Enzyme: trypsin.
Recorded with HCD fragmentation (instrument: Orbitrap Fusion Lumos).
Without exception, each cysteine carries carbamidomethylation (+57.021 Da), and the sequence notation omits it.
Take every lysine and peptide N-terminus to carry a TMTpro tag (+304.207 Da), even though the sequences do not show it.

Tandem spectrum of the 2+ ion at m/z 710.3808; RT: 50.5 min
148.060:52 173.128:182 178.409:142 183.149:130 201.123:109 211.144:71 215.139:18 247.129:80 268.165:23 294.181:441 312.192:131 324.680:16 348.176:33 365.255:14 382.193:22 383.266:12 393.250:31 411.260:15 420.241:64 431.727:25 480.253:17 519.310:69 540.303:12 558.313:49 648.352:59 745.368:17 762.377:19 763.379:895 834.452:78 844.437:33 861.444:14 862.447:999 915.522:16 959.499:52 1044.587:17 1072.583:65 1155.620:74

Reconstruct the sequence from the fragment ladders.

Charge 2+ and m/z 710.3808 put the neutral mass of the precursor at 1418.747 Da.

y series, read from the C-terminus, beginning at water plus a proton (19.018):
y1 148.060: +129.042 = E
y2 247.129: +99.069 = V
y3 348.176: +101.047 = T
y5 558.313: +210.137 = a gap consistent with L/I + P
Between the last y ion and the whole peptide (MH+): 861.44 = a gap, left open

Take a proton (1.007) as the start and read the b series from the N-terminus:
b1 420.241: +419.234 = D with the terminal +304.21
b2 519.310: +99.069 = V
b3 648.352: +129.042 = E
b4 763.379: +115.027 = D
b5 862.447: +99.068 = V
b6 959.499: +97.052 = P
b7 1072.583: +113.084 = L/I
From the last b ion up to MH+ less water: 329.16 = a gap, left open

Spectrum assigned to DVEDVPITVE (calc. 1418.747 Da). The ladders do not distinguish L from I.

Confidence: confident, 99%
Annotated peaks:
148.06 y1
247.13 y2
348.18 y3
558.31 y5
420.24 b1
519.31 b2
648.35 b3
763.38 b4
862.45 b5
959.50 b6
1072.58 b7
540.30 y5-H2O
745.37 b4-H2O
844.44 b5-H2O
1155.62 b8-H2O
834.45 a5
1044.59 a7
173.13 internal TV-CO
183.15 internal PI-CO
201.12 internal TV
211.14 internal PI
215.14 internal IT
294.18 internal PIT-H2O
312.19 internal PIT
411.26 internal VPIT